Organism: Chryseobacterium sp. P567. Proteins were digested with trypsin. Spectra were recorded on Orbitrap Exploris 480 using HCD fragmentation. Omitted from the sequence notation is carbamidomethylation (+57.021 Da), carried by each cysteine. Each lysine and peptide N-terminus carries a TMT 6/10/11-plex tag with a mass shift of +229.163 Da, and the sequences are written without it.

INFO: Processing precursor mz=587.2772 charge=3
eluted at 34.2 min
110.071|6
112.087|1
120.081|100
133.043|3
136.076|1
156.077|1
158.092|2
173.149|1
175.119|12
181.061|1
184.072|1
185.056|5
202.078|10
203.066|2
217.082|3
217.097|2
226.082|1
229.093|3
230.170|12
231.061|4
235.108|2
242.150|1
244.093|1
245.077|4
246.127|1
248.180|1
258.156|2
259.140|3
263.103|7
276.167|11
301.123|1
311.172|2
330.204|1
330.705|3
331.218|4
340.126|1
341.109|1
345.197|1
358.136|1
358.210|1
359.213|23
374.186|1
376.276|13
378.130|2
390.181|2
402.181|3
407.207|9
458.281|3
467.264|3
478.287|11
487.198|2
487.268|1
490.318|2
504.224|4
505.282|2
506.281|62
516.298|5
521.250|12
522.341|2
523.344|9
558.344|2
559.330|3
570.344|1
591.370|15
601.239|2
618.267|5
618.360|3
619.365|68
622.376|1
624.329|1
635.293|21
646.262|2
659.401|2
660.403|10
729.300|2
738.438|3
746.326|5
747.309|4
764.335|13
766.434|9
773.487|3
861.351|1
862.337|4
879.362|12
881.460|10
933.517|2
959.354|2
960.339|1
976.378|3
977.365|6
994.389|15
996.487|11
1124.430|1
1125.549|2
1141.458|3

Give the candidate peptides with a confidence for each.
EFLFDDENNMTR
Match confidence: high

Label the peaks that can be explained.
112.087  imm(R-NH3)
120.081  imm(F)
158.092  y1-NH3
175.119  y1
203.066  int(DD-CO)
217.082  int(DE-CO)
226.082  int(EN-H2O)
229.093  int(NN)
230.170  whole tag
231.061  int(DD)
235.108  int(FD-CO)
244.093  int(EN)
245.077  int(DE)
258.156  y2-H2O
259.140  y2-NH3
263.103  int(FD)
276.167  y2
331.218  a1
340.126  int(ENN-H2O)
358.136  int(ENN)
359.213  b1
378.130  int(FDD)
390.181  y3-NH3
407.207  y3
478.287  a2
504.224  y4-NH3
506.281  b2
521.250  y4
591.370  a3
618.267  y5-NH3
619.365  b3
635.293  y5
738.438  a4
746.326  y6-H2O
747.309  y6-NH3
764.335  y6
766.434  b4
861.351  y7-H2O
862.337  y7-NH3
879.362  y7
881.460  b5
976.378  y8-H2O
977.365  y8-NH3
994.389  y8
996.487  b6
1124.430  y9-NH3
1141.458  y9

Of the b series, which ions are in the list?
b1, b2, b3, b4, b5 and b6.

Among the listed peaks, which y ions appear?
y1, y2, y3, y4, y5, y6, y7, y8 and y9.

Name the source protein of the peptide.
Chaperone protein ClpB (clpB, A0A0N0ZT06, Chryseobacterium indologenes), residues 616 to 627; it is shared, with other genes numbering 1.

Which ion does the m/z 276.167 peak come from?
m/z 276.167 = y2; the last 2 residues (TR), charge 1+.